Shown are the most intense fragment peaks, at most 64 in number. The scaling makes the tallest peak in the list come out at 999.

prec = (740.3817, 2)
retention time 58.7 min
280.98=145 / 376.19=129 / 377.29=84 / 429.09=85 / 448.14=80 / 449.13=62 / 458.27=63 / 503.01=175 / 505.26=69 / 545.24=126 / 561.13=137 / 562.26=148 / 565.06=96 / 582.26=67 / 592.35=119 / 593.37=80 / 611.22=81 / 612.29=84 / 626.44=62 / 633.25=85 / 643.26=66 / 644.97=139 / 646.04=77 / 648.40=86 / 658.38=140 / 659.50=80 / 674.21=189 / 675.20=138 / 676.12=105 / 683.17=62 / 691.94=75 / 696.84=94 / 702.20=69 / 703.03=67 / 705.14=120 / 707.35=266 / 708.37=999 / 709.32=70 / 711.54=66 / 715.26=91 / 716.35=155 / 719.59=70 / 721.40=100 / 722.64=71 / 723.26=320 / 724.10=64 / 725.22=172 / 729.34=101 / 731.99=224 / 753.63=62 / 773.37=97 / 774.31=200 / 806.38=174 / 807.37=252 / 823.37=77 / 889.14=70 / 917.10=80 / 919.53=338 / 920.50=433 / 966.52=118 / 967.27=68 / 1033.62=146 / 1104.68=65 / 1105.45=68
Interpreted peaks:
ion	m/z
y1 +K[TMT6plex]	376.19
y2 +E	505.26
y3 +S	592.35
y4 +D	707.35
y5 +V	806.38
y6 +I	919.53
b4	448.14
b5 +I	561.13
b6 +I	674.21
b7 +V	773.37
Call: NM[Oxidation]DAIIVDSEK[TMT6plex] 99%
Theoretical neutral mass: 1478.7490 Da; Backbone bonds with an ion: 7 of 10; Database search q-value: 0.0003; Taxon: Homo sapiens; Neutral mass: 1478.749 Da; Residues the ladder does not order: N1-A4

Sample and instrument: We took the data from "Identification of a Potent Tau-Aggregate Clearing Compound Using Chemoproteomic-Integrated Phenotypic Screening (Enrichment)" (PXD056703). The sample originates from Homo sapiens. Live SH-SY5Y cells treated with probe (5 µM) ± competitor (25 µM) 30 min; lysis, CuAAC click to biotin-azide, MeOH/CHCl3 precipitation, reduction/alkylation, streptavidin enrichment, on-bead trypsin digestion, TMT labelling, fractionation; Orbitrap Fusion Lumos. Experimental condition: strain: SH-SY5Y; material: cell lysate; extract: streptavidin enrichment of probe-labelled proteins. The protease used was trypsin. Instrument: Orbitrap Fusion Lumos (fragmentation by CID). Fragment tolerance: 0.5 m/z.